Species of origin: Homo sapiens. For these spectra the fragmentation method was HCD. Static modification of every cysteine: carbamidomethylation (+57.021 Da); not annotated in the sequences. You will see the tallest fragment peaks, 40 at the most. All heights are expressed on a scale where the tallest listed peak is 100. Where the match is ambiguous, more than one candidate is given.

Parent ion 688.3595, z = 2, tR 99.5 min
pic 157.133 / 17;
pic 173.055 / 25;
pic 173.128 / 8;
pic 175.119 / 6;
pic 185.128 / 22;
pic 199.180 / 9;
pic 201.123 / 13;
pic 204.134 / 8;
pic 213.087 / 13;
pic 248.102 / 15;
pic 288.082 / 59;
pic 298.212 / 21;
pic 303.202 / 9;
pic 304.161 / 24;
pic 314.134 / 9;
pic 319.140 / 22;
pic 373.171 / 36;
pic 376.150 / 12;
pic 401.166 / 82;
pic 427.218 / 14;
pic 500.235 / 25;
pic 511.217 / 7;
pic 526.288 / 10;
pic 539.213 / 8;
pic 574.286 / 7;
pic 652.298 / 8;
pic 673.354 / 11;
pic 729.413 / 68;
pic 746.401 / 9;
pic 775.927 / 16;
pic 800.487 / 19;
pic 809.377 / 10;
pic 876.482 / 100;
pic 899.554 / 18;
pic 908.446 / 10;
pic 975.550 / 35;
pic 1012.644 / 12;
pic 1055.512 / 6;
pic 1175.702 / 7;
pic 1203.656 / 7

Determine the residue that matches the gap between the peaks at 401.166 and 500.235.
Subtraction gives 99.069, which matches the residue mass of valine (V) (99.068).

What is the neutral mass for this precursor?
1374.704 Da, which is the difference m/z − 1.00728 multiplied by 2.

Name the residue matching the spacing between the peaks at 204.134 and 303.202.
A residue mass of 99.068, that of valine (V), matches the observed gap of 99.068.

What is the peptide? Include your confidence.
[Carbamyl]-EDLVFPSEIVGK (0.99)

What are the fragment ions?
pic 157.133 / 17 none;
pic 173.055 / 25 b1;
pic 173.128 / 8 none;
pic 175.119 / 6 none;
pic 185.128 / 22 none;
pic 199.180 / 9 none;
pic 201.123 / 13 none;
pic 204.134 / 8 y2;
pic 213.087 / 13 none;
pic 248.102 / 15 none;
pic 288.082 / 59 b2;
pic 298.212 / 21 none;
pic 303.202 / 9 y3;
pic 304.161 / 24 none;
pic 314.134 / 9 int PSE;
pic 319.140 / 22 none;
pic 373.171 / 36 a3;
pic 376.150 / 12 none;
pic 401.166 / 82 b3;
pic 427.218 / 14 int PSEI;
pic 500.235 / 25 b4;
pic 511.217 / 7 none;
pic 526.288 / 10 int PSEIV;
pic 539.213 / 8 none;
pic 574.286 / 7 none;
pic 652.298 / 8 none;
pic 673.354 / 11 none;
pic 729.413 / 68 y7;
pic 746.401 / 9 none;
pic 775.927 / 16 none;
pic 800.487 / 19 none;
pic 809.377 / 10 none;
pic 876.482 / 100 y8;
pic 899.554 / 18 none;
pic 908.446 / 10 none;
pic 975.550 / 35 y9;
pic 1012.644 / 12 none;
pic 1055.512 / 6 b9-H2O;
pic 1175.702 / 7 none;
pic 1203.656 / 7 y11

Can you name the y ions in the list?
y2, y3, y7, y8, y9 and y11.

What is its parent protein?
Small ribosomal subunit protein eS7 (RPS7, P62081), residues 131 to 142.